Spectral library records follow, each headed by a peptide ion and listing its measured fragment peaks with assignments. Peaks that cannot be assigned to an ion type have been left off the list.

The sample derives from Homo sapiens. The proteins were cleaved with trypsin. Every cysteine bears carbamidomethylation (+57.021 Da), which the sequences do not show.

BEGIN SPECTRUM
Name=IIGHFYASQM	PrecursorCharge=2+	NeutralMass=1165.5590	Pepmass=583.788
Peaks
(84.05, 33) = Q-17 immonium
(86.10, 100) = L/I immonium
(101.07, 35) = Q immonium
(104.05, 20) = M immonium
(110.07, 37) = H immonium
(120.08, 96) = F immonium
(136.08, 47) = Y immonium
(150.06, 38) = y1
(199.18, 22) = a2
(216.10, 14) = SQ internal
(260.11, 12) = y2-18
(261.09, 21) = y2-17
(278.11, 8) = y2
(342.15, 8) = GHF internal
(421.26, 8) = b4
(568.32, 11) = b5
(731.38, 11) = b6
(802.43, 12) = b7
(871.44, 10) = b8-18
END SPECTRUM
Assignment confidence: near certain, 99%